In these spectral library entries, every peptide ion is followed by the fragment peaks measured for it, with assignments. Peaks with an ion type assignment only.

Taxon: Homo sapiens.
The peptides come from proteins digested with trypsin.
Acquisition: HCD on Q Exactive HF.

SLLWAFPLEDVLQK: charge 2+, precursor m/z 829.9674
120.081 ... 125 (imm(F))
129.102 ... 93 (y1-H2O)
147.113 ... 108 (y1)
159.092 ... 515 (imm(W))
173.129 ... 331 (a2)
201.123 ... 776 (b2)
242.150 ... 85 (internal LQ)
243.134 ... 71 (internal LE)
258.124 ... 212 (internal WA)
272.176 ... 101 (internal LW-CO)
275.171 ... 73 (y2)
300.171 ... 221 (internal LW)
314.207 ... 354 (b3)
340.186 ... 107 (internal PLE)
371.209 ... 99 (internal LWA)
388.255 ... 166 (y3)
455.214 ... 199 (internal PLED)
482.275 ... 71 (b4-H2O)
487.324 ... 146 (y4)
500.287 ... 151 (b4)
553.313 ... 93 (b5-H2O)
554.280 ... 184 (internal PLEDV)
571.324 ... 177 (b5)
602.350 ... 109 (y5)
667.366 ... 128 (internal PLEDVL)
731.393 ... 85 (y6)
941.530 ... 1000 (y8)
1088.599 ... 468 (y9)
1159.635 ... 385 (y10)
1345.715 ... 141 (y11)
Estimated probability: 90%

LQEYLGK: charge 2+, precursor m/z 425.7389
129.102 ... 1000 (y1-H2O)
130.086 ... 369 (y1-NH3)
136.076 ... 364 (imm(Y))
147.113 ... 533 (y1)
204.134 ... 698 (y2)
225.123 ... 167 (b2-NH3)
242.150 ... 258 (b2)
317.218 ... 429 (y3)
480.281 ... 210 (y4)
609.324 ... 443 (y5)
720.357 ... 566 (y6-NH3)
737.382 ... 234 (y6)
Estimated probability: 99%

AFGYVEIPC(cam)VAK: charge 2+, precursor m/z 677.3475
120.081 ... 1000 (imm(F))
129.102 ... 699 (y1-H2O)
130.086 ... 305 (y1-NH3)
136.076 ... 490 (imm(Y))
147.113 ... 437 (y1)
191.118 ... 271 (a2)
201.123 ... 319 (y2-NH3)
219.113 ... 126 (b2)
276.134 ... 141 (b3)
574.301 ... 446 (y5)
816.432 ... 203 (y7)
915.497 ... 128 (y8)
Estimated probability: 99%

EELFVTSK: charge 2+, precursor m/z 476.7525
120.081 ... 964 (imm(F))
129.102 ... 989 (y1-H2O)
130.086 ... 830 (y1-NH3)
147.113 ... 1000 (y1)
231.097 ... 204 (a2)
234.145 ... 364 (y2)
241.082 ... 213 (b2-H2O)
335.192 ... 658 (y3)
354.166 ... 205 (b3-H2O)
434.261 ... 412 (y4)
581.329 ... 500 (y5)
694.413 ... 227 (y6)
Estimated probability: 99%